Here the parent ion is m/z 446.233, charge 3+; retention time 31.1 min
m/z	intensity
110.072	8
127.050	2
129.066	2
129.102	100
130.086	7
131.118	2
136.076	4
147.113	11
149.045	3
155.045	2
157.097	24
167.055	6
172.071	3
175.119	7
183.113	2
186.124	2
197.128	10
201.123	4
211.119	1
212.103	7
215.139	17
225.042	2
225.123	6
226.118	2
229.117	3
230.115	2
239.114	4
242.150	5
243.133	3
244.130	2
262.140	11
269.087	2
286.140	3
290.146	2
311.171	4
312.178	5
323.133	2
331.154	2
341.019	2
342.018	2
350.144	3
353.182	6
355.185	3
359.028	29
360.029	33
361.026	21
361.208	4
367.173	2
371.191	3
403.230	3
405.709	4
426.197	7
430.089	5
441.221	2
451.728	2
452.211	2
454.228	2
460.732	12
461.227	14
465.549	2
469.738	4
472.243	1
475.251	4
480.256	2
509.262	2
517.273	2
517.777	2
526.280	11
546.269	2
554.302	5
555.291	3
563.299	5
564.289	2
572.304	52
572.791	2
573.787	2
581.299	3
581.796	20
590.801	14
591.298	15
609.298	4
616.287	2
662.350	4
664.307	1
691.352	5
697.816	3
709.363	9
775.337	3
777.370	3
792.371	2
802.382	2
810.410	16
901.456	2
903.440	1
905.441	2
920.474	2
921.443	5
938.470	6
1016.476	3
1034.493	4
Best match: GVQ(+0.98)LQTHPNVDK
Match confidence: 99%
Mods: deamidation on Q3
Chemical formula: C57H93N17O20
Calculated mass: 1335.6783 Da
Explained intensity: 64%
Organism: Homo sapiens
Peaks accounted for:
a2	129.102
y5	572.304
b2	157.097
y10-18^2	581.796
int Q(+0.98)L-28	215.139
y7	810.410
y10^2+i	591.298
y8-17^2	461.227
y10^2	590.801
y8-18^2	460.732
y1	147.113
y9^2	526.280
y2	262.140
y6	709.363
imm H	110.072
y1-17	130.086
int PNVD	426.197
int PN	212.103
y8	938.470
int LQ	242.150
y8-17	921.443
y6-18	691.352
y7^2	405.709
int PNV	311.171
y4	475.251
y3	361.208
int TH	239.114
y8^2	469.738
int VQ(+0.98)-28	201.123
y6^2	355.185
b3	286.140
int VQ(+0.98)	229.117
int Q(+0.98)L	243.133
int Q(+0.98)LQ	371.191
y9-18^2+i	517.777
int LQTH	480.256
y2-18	244.130
int QTH	367.173
y9-18^2	517.273
int QT	230.115
int TH-28	211.119
int Q(+0.98)LQT	472.243

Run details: The biological material was derived from Homo sapiens. Enzymatic digestion was performed using trypsin. Precursor fragmentation: HCD.